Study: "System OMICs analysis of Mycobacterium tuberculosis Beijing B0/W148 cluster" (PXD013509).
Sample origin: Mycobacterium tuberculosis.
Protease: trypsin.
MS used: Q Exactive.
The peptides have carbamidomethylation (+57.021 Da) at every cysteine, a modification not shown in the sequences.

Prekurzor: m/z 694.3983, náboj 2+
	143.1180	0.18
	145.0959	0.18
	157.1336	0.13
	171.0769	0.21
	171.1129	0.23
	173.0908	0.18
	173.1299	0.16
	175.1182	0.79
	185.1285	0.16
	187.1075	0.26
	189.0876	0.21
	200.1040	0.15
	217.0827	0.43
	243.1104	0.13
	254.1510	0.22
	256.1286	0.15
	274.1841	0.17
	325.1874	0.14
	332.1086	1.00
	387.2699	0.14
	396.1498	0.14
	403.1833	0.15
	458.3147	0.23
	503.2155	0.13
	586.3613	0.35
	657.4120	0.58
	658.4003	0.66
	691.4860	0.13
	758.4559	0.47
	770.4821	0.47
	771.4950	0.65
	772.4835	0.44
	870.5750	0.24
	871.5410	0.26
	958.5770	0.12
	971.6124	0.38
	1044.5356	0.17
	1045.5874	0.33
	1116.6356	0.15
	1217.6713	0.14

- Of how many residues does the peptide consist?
  Length: 14 residues.

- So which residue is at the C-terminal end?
  R = arginine.

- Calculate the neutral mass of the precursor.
  1386.782 Da, from (m/z − 1.00728) × 2.

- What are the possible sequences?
  GLTASSLGQLLTAR (firm)

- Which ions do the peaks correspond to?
  y1 = 175.1182, y7 = 758.4559, y8 = 871.5410, y9 = 958.5770, y10 = 1045.5874, y11 = 1116.6356, y12 = 1217.6713, b2 = 171.1129, b3-H2O = 254.1510, b4-H2O = 325.1874, a2 = 143.1180

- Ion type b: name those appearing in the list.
  b2.

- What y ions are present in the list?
  y1, y7, y8, y9, y10, y11 and y12.

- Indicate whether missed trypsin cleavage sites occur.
  Zero missed sites.